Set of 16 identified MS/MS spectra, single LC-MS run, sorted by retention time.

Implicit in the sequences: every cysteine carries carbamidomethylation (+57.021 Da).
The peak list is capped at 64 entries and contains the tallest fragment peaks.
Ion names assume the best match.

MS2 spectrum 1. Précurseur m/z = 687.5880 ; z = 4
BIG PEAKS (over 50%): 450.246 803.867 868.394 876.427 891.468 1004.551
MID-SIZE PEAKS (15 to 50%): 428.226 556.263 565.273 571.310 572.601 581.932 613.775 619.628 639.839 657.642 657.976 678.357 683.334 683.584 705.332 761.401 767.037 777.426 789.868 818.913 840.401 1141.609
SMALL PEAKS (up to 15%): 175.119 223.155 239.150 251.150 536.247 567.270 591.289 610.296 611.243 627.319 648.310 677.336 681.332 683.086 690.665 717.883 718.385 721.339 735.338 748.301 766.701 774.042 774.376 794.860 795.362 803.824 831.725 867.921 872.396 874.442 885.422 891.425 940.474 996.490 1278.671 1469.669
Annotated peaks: 803.867 is b15^2+; 891.468 is y7; 1004.551 is y8; 868.394 is b8; 876.427 is y15^2+; 450.246 is y3; 571.310 is y9^2+; 705.332 is b7; 840.401 is a8; 657.976 is b18^3+ isotope; 678.357 is y5; 581.932 is b16^3+; 428.226 is b4; 761.401 is y13^2+; 1141.609 is y9; 683.334 is precursor-NH3^4+; 657.642 is b18^3+; 565.273 is y4; 619.628 is b17^3+; 777.426 is y6; 767.037 is b21^3+ isotope; 818.913 is y14^2+; 683.584 is precursor-NH3^4+ isotope; 639.839 is y10^2+; 613.775 is b11^2+; 556.263 is b10^2+; 940.474 is y16^2+; 774.376 is y20^3+ isotope; 735.338 is b14^2+; 795.362 is b15-H2O^2+ isotope; 175.119 is y1; 690.665 is b19^3+; 648.310 is b6; 766.701 is b21^3+; 627.319 is y16^3+; 794.860 is b15-H2O^2+; 683.086 is precursor-H2O^4+; 872.396 is b16^2+; 251.150 is internal HL; 774.042 is y20^3+; 223.155 is internal HL-CO; 718.385 is y12^2+ isotope; 874.442 is y7-NH3; 677.336 is a7; 717.883 is y12^2+; 239.150 is b2-NH3; 1469.669 is b14; 591.289 is b5; 867.921 is y15-NH3^2+; 996.490 is b9; 536.247 is b15^3+; 1278.671 is y10
Best hit: VRGDYGGYKDDSGVHHLNVLDFQR
Est. probability: 99%

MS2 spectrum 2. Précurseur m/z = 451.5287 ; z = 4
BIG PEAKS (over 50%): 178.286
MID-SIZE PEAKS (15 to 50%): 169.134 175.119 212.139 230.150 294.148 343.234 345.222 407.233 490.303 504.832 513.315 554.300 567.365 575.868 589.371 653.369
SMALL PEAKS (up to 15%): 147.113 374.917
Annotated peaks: 554.300 is y4; 294.148 is y2; 490.303 is y4-CH4SO; 513.315 is b4; 575.868 is b10^2+; 407.233 is y3; 653.369 is y5; 343.234 is y3-CH4SO; 589.371 is y5-CH4SO; 230.150 is y2-CH4SO; 147.113 is y1
Best hit: RKLDVKITPVVFIM[Oxidation]K
Est. probability: 90%

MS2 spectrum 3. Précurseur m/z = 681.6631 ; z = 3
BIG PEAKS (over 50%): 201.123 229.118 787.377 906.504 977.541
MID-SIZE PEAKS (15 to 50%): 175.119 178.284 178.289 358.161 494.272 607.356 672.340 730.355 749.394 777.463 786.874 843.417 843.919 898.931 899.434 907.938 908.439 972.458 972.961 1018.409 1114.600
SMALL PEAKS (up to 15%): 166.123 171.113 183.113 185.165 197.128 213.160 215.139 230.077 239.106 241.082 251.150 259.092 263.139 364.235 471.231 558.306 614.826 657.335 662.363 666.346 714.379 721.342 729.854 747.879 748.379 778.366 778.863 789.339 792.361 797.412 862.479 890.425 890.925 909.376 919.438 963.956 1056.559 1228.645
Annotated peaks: 201.123 is a2; 229.118 is b2; 787.377 is y14^2+ isotope; 977.541 is y9; 906.504 is y8; 908.439 is y16^2+ isotope; 786.874 is y14^2+; 843.919 is y15^2+ isotope; 777.463 is y7; 494.272 is y4; 899.434 is y16-H2O^2+ isotope; 358.161 is b3; 907.938 is y16^2+; 607.356 is y5; 175.119 is y1; 843.417 is y15^2+; 972.961 is y17^2+ isotope; 898.931 is y16-H2O^2+; 972.458 is y17^2+; 730.355 is y13^2+ isotope; 1114.600 is y10; 672.340 is y12^2+; 259.092 is internal EE; 729.854 is y13^2+; 614.826 is y11^2+; 1228.645 is y11; 778.863 is y14-NH3^2+ isotope; 171.113 is internal GL; 263.139 is internal YV; 778.366 is y14-NH3^2+; 230.077 is internal ND; 721.342 is y13-NH3^2+; 241.082 is internal EE-H2O
Best hit: VEEINDDNHAEGLIGYVR
Est. probability: 99%

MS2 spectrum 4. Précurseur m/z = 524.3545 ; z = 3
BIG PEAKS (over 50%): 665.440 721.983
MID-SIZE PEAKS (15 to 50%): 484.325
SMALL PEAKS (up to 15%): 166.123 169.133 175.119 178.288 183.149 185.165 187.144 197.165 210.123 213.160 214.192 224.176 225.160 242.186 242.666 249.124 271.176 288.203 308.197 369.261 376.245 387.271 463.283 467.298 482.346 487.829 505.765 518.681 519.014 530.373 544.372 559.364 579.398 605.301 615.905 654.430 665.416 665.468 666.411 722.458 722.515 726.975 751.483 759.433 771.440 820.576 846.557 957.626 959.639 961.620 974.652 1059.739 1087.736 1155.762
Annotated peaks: 665.440 is y12^2+; 721.983 is y13^2+; 484.325 is y4; 615.905 is y11^2+; 519.014 is precursor-NH3^3+ isotope; 518.681 is precursor-NH3^3+; 961.620 is y9; 751.483 is y7; 242.666 is y4^2+; 175.119 is y1; 654.430 is y6; 559.364 is y10^2+; 974.652 is b9; 225.160 is b2-NH3; 369.261 is y3-H2O; 1087.736 is b10; 820.576 is b7; 544.372 is b10^2+; 376.245 is y7^2+; 185.165 is internal IV-CO; 957.626 is b9-NH3; 308.197 is internal PLP; 242.186 is b2; 487.829 is b9^2+; 467.298 is y4-NH3; 224.176 is b2-H2O; 288.203 is y2; 271.176 is y2-NH3; 482.346 is internal IVIR; 387.271 is y3; 214.192 is a2; 1059.739 is a10; 213.160 is internal IV
Best hit: KIVIRPLPGLPVIR
Est. probability: 99%

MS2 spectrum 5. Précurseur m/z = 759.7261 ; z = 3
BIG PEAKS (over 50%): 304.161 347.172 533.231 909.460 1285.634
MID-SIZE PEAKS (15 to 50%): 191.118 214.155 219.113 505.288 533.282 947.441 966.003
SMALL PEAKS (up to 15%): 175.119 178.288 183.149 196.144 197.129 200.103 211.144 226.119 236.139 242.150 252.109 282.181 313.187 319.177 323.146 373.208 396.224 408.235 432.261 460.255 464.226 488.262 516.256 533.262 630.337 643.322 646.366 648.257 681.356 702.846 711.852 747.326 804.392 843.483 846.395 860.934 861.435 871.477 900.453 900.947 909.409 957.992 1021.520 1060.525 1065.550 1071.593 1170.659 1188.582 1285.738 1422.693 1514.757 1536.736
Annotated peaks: 1285.634 is y12; 909.460 is y17^2+; 347.172 is b3; 304.161 is y2; 533.231 is y5; 533.282 is internal PLANH; 191.118 is a2; 219.113 is b2; 966.003 is y18^2+; 947.441 is y9; 214.155 is internal QL-CO; 900.947 is y17-NH3^2+; 747.326 is y7; 396.224 is internal PLAN; 648.257 is y6; 200.103 is internal AQ; 1060.525 is y10; 804.392 is y15^2+; 175.119 is y1; 460.255 is b4; 711.852 is y13^2+; 252.109 is internal NH; 846.395 is y8; 643.322 is y12^2+; 242.150 is internal QL; 211.144 is internal LP; 226.119 is internal PQ; 319.177 is a3; 282.181 is internal PLA; 702.846 is y13-H2O^2+; 1422.693 is y13; 1188.582 is y11; 432.261 is a4; 861.435 is y16^2+ isotope; 183.149 is internal LP-CO; 1021.520 is y19-NH3^2+; 860.934 is y16^2+; 1536.736 is y14; 323.146 is internal ANH; 313.187 is internal AQL; 630.337 is internal PLANHP; 1065.550 is y20^2+; 900.453 is y17-H2O^2+
Best hit: FAQLPLANHPQITVVDGGDER
Est. probability: 99%

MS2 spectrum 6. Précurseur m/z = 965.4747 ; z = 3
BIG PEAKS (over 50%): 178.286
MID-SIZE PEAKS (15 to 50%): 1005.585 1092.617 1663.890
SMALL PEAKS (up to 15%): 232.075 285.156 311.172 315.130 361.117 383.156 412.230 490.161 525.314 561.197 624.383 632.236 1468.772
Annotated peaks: 1005.585 is y10; 1663.890 is y16; 1092.617 is y11; 632.236 is b6; 232.075 is b2; 361.117 is b3; 624.383 is y6; 412.230 is y4; 285.156 is internal GQV; 525.314 is y5; 315.130 is internal EGQ; 490.161 is b4; 311.172 is internal PVN; 561.197 is b5
Best hit: ACEEAAEGQVVSPVNFNSPGQVVIAGHK
Est. probability: 90%

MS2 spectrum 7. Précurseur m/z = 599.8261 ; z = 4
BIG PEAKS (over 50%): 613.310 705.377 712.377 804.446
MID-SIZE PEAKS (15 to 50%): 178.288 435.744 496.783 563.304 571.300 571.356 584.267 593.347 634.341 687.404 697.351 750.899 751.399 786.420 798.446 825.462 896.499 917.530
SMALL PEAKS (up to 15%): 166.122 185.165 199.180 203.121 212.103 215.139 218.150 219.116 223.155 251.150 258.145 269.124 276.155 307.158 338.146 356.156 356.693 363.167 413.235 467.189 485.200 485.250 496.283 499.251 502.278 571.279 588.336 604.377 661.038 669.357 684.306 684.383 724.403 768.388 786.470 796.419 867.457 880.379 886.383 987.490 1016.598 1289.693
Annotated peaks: 712.377 is b6; 705.377 is y7; 613.310 is b5; 804.446 is y8; 896.499 is b8; 634.341 is y6; 825.462 is b7; 917.530 is y9; 563.304 is y5; 584.267 is internal PNGSEV; 751.399 is y15^2+ isotope; 750.899 is y15^2+; 786.420 is y16^2+; 356.693 is b6^2+; 485.250 is b4; 251.150 is b2; 363.167 is internal YAQ; 485.200 is internal PNGSE; 307.158 is b5^2+; 413.235 is b7^2+; 684.383 is a6; 1016.598 is y10; 276.155 is y2; 212.103 is internal PN; 269.124 is internal PNG; 356.156 is internal PNGS; 1289.693 is y13; 223.155 is a2; 258.145 is y2-H2O
Best hit: HIYAQVIAPNGSEVLVAASTVEK
Est. probability: 99%

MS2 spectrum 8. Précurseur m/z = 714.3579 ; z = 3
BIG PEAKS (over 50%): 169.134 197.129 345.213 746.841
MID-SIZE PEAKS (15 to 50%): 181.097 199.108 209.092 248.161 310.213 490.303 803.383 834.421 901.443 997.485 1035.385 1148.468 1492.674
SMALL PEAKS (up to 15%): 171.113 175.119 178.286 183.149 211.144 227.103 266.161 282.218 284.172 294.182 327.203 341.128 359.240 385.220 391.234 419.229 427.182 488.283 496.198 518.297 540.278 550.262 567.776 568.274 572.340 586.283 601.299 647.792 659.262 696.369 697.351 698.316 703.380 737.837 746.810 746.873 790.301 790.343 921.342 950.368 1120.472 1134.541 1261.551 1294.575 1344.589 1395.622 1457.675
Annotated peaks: 345.213 is y3; 746.841 is y13^2+; 197.129 is internal PV; 169.134 is internal PV-CO; 803.383 is y14^2+; 1492.674 is y13; 199.108 is a2; 310.213 is internal IPV; 209.092 is b2-H2O; 997.485 is y9; 834.421 is y8; 901.443 is y16^2+; 248.161 is y2; 227.103 is b2; 703.380 is y7; 659.262 is internal PTCHY; 572.340 is y6; 790.301 is internal PTCHYM; 518.297 is b5-H2O; 1134.541 is y10; 737.837 is y13-H2O^2+; 496.198 is internal PTCH; 698.316 is y12^2+; 327.203 is y3-H2O; 647.792 is y11^2+; 419.229 is b4-H2O; 567.776 is y10^2+; 183.149 is internal PI-CO; 1294.575 is y11; 1395.622 is y12; 171.113 is internal GI; 211.144 is internal PI; 601.299 is y16^3+
Best hit: EPIPVIPTCHYMMGGIPTK
Est. probability: 99%

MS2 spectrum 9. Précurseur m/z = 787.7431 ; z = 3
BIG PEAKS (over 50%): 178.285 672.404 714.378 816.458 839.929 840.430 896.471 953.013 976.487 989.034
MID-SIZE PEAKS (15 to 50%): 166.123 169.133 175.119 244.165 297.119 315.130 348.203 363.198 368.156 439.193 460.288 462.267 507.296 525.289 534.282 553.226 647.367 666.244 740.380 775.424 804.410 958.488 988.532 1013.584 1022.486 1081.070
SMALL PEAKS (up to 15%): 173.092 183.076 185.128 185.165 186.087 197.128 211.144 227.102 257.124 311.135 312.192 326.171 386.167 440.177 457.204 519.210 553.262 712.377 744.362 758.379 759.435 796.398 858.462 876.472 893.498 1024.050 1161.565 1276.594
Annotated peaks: 840.430 is y15^2+ isotope; 839.929 is y15^2+; 896.471 is y16^2+; 953.013 is y17^2+; 989.034 is y18^2+ isotope; 507.296 is y9^2+; 368.156 is b4-H2O; 348.203 is y6-NH3^2+; 988.532 is y18^2+; 175.119 is y1; 297.119 is b3-H2O; 439.193 is b5-H2O; 804.410 is y14^2+; 315.130 is b3; 1081.070 is y20^2+; 740.380 is y13^2+; 525.289 is y4-NH3; 1013.584 is y9; 1024.050 is y19^2+; 386.167 is b4; 183.076 is b2-H2O; 173.092 is a2; 257.124 is internal ANA; 186.087 is internal AN; 457.204 is b5; 185.128 is internal AL; 211.144 is internal LP; 440.177 is b5-NH3; 553.262 is b6-NH3
Best hit: EANAALIAQSYTDSLTGLPNRR
Est. probability: 90%

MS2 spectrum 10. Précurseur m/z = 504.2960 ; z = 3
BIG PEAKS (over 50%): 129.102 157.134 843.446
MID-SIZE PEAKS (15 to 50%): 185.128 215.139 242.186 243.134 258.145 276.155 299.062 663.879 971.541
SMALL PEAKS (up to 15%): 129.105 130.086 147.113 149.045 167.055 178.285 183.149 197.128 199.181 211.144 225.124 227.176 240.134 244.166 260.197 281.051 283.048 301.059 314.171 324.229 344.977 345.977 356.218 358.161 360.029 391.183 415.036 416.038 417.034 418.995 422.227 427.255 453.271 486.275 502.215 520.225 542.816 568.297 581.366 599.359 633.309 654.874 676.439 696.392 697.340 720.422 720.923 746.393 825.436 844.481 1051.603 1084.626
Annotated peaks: 843.446 is y7; 157.134 is a2; 129.102 is y1-H2O; 243.134 is internal LE; 185.128 is b2; 215.139 is internal LE-CO; 663.879 is y11^2+; 276.155 is y2; 258.145 is y2-H2O; 242.186 is internal LK; 971.541 is y8; 633.309 is y5; 568.297 is internal PLLED; 654.874 is y11-H2O^2+; 486.275 is y8^2+; 520.225 is y4; 147.113 is y1; 356.218 is internal LEL; 391.183 is y3; 1084.626 is y9; 314.171 is b3; 599.359 is y10^2+; 825.436 is y7-H2O; 199.181 is internal LL-CO; 746.393 is y6; 211.144 is internal PL; 225.124 is internal LE-H2O; 130.086 is y1-NH3; 422.227 is y7^2+; 697.340 is internal PLLEDE; 324.229 is internal PLL; 453.271 is internal PLLE; 183.149 is internal PL-CO; 502.215 is y4-H2O; 427.255 is b4; 542.816 is y9^2+; 720.923 is y12^2+ isotope; 227.176 is internal LL; 720.422 is y12^2+; 358.161 is internal LED
Best hit: ALELLKPLLEDEK
Est. probability: 99%

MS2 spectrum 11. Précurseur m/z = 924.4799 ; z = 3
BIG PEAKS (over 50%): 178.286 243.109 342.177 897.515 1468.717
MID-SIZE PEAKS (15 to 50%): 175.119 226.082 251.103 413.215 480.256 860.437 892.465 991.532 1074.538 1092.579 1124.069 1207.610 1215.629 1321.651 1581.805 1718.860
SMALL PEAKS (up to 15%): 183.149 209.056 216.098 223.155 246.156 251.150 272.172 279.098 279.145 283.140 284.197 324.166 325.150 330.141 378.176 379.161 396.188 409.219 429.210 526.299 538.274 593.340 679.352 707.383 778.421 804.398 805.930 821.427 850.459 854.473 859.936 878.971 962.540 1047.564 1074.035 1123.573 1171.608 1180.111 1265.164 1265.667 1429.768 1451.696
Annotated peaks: 243.109 is b2; 1468.717 is y13; 342.177 is b3; 1581.805 is y14; 1718.860 is y15; 892.465 is y8; 1092.579 is y10; 226.082 is b2-NH3; 1321.651 is y12; 413.215 is b4; 1207.610 is y11; 1215.629 is y22^2+; 991.532 is y9; 860.437 is y15^2+ isotope; 1074.538 is y19^2+ isotope; 175.119 is y1; 480.256 is y4; 1124.069 is y20^2+ isotope; 821.427 is y7; 1265.667 is y23^2+ isotope; 1074.035 is y19^2+; 325.150 is b3-NH3; 859.936 is y15^2+; 1180.111 is y21^2+; 409.219 is y3; 246.156 is y2; 593.340 is y5; 396.188 is b4-NH3; 429.210 is internal VSQN; 216.098 is internal SQ; 284.197 is internal VAL; 1451.696 is y13-NH3; 1123.573 is y20^2+; 251.150 is internal HL; 324.166 is b3-H2O; 330.141 is internal SQN; 1265.164 is y23^2+; 804.398 is y7-NH3; 1171.608 is y21-NH3^2+; 707.383 is y6; 223.155 is internal HL-CO; 526.299 is b5
Best hit: NQVALVSQNVHLFNDTVANNIAYAR
Est. probability: 99%

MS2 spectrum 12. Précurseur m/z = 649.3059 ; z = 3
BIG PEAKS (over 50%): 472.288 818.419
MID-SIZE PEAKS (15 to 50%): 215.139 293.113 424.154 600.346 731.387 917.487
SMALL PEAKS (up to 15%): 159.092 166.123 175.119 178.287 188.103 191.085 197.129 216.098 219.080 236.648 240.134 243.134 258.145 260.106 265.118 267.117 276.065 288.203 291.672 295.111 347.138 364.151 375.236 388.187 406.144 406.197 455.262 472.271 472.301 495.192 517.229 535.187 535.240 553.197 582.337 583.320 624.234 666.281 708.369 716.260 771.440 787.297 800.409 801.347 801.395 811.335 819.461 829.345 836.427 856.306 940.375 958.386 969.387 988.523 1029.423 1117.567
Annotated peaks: 472.288 is y4; 818.419 is y7; 600.346 is y5; 731.387 is y6; 293.113 is internal YE; 215.139 is a2; 917.487 is y8; 424.154 is internal YEM; 517.229 is b4-H2O; 988.523 is y9; 175.119 is y1; 191.085 is internal SM-CO; 535.240 is b4; 455.262 is y4-NH3; 666.281 is b5; 583.320 is y5-NH3; 388.187 is b3-H2O; 364.151 is internal YEA; 958.386 is b7; 1029.423 is b8; 829.345 is b6; 243.134 is b2; 265.118 is internal YE-CO; 582.337 is y5-H2O; 236.648 is y4^2+; 375.236 is y3; 291.672 is y5-H2O^2+; 219.080 is internal SM; 260.106 is internal MQ; 811.335 is b6-H2O; 801.395 is y7-NH3; 495.192 is internal MYEA; 288.203 is y2; 1117.567 is y10; 267.117 is internal MY-CO; 406.197 is b3; 800.409 is y7-H2O; 347.138 is internal SMQ; 553.197 is internal EMYE; 295.111 is internal MY; 240.134 is internal AVS-H2O; 940.375 is b7-H2O; 406.144 is internal YEM-H2O; 801.347 is a6; 258.145 is internal AVS
Best hit: EIYEMYEAVSMQPSLR
Est. probability: 99%

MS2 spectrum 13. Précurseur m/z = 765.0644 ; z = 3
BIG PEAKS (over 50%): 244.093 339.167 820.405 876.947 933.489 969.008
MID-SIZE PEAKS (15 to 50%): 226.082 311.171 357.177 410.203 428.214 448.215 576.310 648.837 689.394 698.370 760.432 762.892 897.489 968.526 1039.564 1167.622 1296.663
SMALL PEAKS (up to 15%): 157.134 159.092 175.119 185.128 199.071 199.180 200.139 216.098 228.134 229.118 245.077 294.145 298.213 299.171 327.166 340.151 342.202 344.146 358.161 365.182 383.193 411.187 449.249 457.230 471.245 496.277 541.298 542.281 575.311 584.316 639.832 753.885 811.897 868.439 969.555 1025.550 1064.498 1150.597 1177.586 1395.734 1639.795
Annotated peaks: 876.947 is y16^2+; 820.405 is y15^2+; 244.093 is b2; 339.167 is b3-H2O; 969.008 is y18^2+; 933.489 is y17^2+; 968.526 is y9; 897.489 is y8; 410.203 is b4-H2O; 226.082 is b2-H2O; 357.177 is b3; 760.432 is y7; 1296.663 is y12; 1039.564 is y10; 762.892 is y14^2+; 1167.622 is y11; 448.215 is y4; 576.310 is y5; 698.370 is y13^2+; 648.837 is y12^2+; 689.394 is y6; 428.214 is b4; 185.128 is internal LA; 584.316 is y11^2+; 175.119 is y1; 1025.550 is y19^2+; 245.077 is internal DE; 411.187 is b4-NH3; 358.161 is internal LDE; 157.134 is internal LA-CO; 228.134 is internal NL; 229.118 is internal LD; 541.298 is b5; 299.171 is internal NLA; 1395.734 is y13; 868.439 is y16-NH3^2+; 753.885 is y14-H2O^2+; 344.146 is internal DEV; 200.139 is internal NL-CO; 811.897 is y15-NH3^2+; 342.202 is internal LLD; 298.213 is internal LAL; 340.151 is b3-NH3; 449.249 is y8^2+; 639.832 is y12-H2O^2+; 575.311 is y11-H2O^2+; 1639.795 is y15; 471.245 is internal LLDE; 216.098 is a2; 457.230 is internal LDEV; 1150.597 is y11-NH3
Best hit: ENLALLDEVEQAAHALKGSER
Est. probability: 99%

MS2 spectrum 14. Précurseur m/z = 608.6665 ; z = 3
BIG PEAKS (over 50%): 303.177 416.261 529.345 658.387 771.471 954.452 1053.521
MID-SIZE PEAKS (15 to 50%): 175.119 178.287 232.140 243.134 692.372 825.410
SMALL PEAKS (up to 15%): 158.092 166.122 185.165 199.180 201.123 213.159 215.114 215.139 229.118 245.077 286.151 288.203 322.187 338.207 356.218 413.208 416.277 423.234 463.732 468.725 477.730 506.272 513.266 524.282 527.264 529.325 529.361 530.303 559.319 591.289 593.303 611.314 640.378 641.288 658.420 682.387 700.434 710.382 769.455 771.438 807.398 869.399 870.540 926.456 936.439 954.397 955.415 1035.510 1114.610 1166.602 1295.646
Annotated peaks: 658.387 is y6; 954.452 is b9; 771.471 is y7; 529.345 is y5; 416.261 is y4; 303.177 is y3; 1053.521 is b10; 825.410 is b8; 232.140 is y2; 243.134 is internal LE; 175.119 is y1; 692.372 is b7-H2O; 477.730 is b9^2+; 936.439 is b9-H2O; 245.077 is internal DE; 215.139 is internal LE-CO; 527.264 is b10^2+; 710.382 is b7; 1295.646 is b12; 593.303 is b6-H2O; 870.540 is y8; 640.378 is y6-H2O; 611.314 is b6; 322.187 is b3; 1035.510 is b10-H2O; 356.218 is internal LEL; 286.151 is y3-NH3; 413.208 is b8^2+; 1166.602 is b11; 926.456 is a9; 185.165 is internal VL-CO; 506.272 is b5-H2O; 215.114 is y2-NH3; 807.398 is b8-H2O; 423.234 is b4; 213.159 is internal VL; 524.282 is b5; 201.123 is internal EV-CO; 158.092 is y1-NH3; 468.725 is b9-H2O^2+; 338.207 is internal LEL-H2O; 1114.610 is y10; 229.118 is internal EV; 682.387 is a7
Best hit: LAHTTSVDEVLELLAGR
Est. probability: 99%

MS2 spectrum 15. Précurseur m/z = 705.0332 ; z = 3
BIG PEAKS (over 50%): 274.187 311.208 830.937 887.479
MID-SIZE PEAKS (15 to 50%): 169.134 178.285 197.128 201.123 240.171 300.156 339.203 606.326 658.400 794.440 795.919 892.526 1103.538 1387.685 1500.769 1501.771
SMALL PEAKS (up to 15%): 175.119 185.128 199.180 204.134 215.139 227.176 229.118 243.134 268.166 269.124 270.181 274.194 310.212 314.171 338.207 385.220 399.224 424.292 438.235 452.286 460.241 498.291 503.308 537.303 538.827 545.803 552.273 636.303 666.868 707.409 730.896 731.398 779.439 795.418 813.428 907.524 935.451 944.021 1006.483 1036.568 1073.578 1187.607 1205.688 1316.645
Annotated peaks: 1103.538 is y10; 300.156 is b3; 201.123 is a2; 229.118 is b2; 552.273 is y10^2+; 1316.645 is y12; 399.224 is b4; 498.291 is b5; 1006.483 is y9; 636.303 is y5; 935.451 is y8
Best hit: DIAVVVAENVPAADILSECK
Est. probability: 90%

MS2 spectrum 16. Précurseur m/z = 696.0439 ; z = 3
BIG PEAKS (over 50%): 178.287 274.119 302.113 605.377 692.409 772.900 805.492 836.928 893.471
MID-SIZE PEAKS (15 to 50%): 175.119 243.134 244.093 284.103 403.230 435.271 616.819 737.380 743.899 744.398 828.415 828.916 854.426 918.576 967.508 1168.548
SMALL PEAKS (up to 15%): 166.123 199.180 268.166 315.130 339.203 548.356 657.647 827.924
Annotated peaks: 692.409 is y6; 805.492 is y7; 605.377 is y5; 244.093 is b3; 175.119 is y1; 1168.548 is b13; 918.576 is y8; 435.271 is y3; 315.130 is b4; 339.203 is internal APGI; 268.166 is internal PGI; 548.356 is y4
Best hit: GADAPGIALTDGEILSGIFLR
Est. probability: 90%

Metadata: Source organism: Escherichia coli. Conditions of this sample: run type: fraction series; strain: K12; material: affinity pull-down eluate from cell lysate; genotype: SPA-tagged yacL; treatment: anti-FLAG pull-down, bait YacL; extract: sulfo-SDA crosslinked tryptic peptides, peptide size exclusion fraction; fraction: SEC fraction 08. Proteolysis was carried out with trypsin. The mass spectrometer was Orbitrap Fusion Lumos.